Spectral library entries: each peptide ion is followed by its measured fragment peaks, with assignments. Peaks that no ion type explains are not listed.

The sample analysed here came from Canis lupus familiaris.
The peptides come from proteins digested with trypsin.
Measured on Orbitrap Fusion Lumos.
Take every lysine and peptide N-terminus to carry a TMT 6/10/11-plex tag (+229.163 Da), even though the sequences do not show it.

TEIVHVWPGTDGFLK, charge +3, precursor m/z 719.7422
110.071 36 imm(H)
230.170 30 whole tag
376.276 43 y_1
454.773 12 b_6++
460.260 15 b_2
489.360 19 y_2
523.298 9 y_8-H2O++
532.304 20 y_8++
573.345 37 b_3
636.431 10 y_3
672.413 98 b_4
693.450 30 y_4
808.480 16 y_5
809.471 100 b_5
909.532 9 y_6
966.549 19 y_7
1063.599 38 y_8
1249.683 15 y_9
Confidence: 99%

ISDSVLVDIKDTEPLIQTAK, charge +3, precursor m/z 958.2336
211.144 6 PL internal
230.170 100 whole tag
315.260 17 a_1
328.186 5 LVD internal
343.254 18 b_1
376.276 27 y_1
430.287 8 b_2
447.314 20 y_2
545.315 56 b_3
548.362 27 y_3
586.382 4 DIK internal
632.347 23 b_4
659.398 9 y_4-NH3
676.422 24 y_4
703.420 13 a_5
731.417 38 b_5
789.505 16 y_5
844.500 23 b_6
851.506 11 y_11++
943.568 18 b_7
999.643 44 y_7
1058.597 47 b_8
1099.151 7 b_16++
1099.650 16 b_16++ isotope
1128.683 8 y_8
1171.682 9 b_9
1213.696 6 b_18++
1229.738 19 y_9
1265.735 5 y_19++
1344.758 7 y_10
1528.939 13 b_10
1643.969 48 b_11
1745.019 10 b_12
1815.106 29 y_12
1846.070 8 a_13
1874.059 38 b_13
1930.131 7 y_13
1971.108 9 b_14
2084.202 20 b_15
2142.277 5 y_15
2325.333 9 b_17
Confidence: 99%

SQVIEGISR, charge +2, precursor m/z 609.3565
158.092 20 y_1-NH3
175.119 44 y_1
230.170 86 whole tag
245.124 38 y_2-NH3
300.155 11 IEG internal
317.203 25 b_1
432.257 72 y_4
445.260 48 b_2
516.334 22 a_3
544.330 72 b_3
561.299 20 y_5
657.411 45 b_4
674.384 25 y_6
786.455 44 b_5
843.478 100 b_6
901.510 22 y_8
928.565 16 a_7
956.560 26 b_7
Confidence: 99%

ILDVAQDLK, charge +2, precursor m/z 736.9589
230.170 100 whole tag
315.260 32 a_1
343.254 37 b_1
376.276 51 y_1
456.340 22 b_2
489.361 62 y_2
571.367 70 b_3
586.376 8 y_3-H2O
604.388 13 y_3
670.435 20 b_4
741.472 10 b_5
803.486 13 y_5
902.558 10 y_6
984.560 16 b_7
1017.586 12 y_7
1130.670 11 y_8
Confidence: 99%